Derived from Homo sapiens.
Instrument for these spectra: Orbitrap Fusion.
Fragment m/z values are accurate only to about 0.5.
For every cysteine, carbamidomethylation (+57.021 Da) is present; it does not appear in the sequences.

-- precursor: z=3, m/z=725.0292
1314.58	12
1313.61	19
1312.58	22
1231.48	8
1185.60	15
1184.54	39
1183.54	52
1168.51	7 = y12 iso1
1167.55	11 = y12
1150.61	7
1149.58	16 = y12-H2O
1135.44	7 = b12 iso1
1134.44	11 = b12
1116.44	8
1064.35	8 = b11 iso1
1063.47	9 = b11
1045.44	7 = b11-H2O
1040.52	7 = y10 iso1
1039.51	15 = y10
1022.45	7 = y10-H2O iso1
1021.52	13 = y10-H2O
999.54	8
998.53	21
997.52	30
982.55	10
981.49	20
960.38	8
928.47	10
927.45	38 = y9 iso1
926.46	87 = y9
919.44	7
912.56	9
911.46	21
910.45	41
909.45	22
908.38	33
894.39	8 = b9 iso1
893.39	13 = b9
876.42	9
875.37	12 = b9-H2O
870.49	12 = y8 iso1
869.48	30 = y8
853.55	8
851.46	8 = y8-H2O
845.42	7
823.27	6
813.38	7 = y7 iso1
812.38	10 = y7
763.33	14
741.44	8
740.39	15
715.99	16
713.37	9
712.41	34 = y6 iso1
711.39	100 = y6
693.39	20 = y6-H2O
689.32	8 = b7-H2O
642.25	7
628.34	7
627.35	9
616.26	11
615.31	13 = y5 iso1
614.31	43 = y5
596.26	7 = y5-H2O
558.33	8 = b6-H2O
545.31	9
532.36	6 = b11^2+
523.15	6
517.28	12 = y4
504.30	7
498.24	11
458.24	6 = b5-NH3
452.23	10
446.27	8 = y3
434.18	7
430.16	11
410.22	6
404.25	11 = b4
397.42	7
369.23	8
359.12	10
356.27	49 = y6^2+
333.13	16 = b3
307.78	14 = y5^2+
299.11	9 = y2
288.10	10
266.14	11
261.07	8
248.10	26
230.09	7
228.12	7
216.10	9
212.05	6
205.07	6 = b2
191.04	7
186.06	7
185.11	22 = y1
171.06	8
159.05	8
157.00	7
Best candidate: FGQAATMEGIGAIGGTPPAFNR(+10.01)
Probability: 99%
Modified residues: a heavy SILAC label on R22 | Calculated monoisotopic mass: 2172.0661 Da | Precursor mass error: -0.2 ppm | From protein: Non-POU domain-containing octamer-binding protein (NONO, Q15233) | Position in protein: 435-456 | Residues the ladder does not order: F1-G2, A5-G9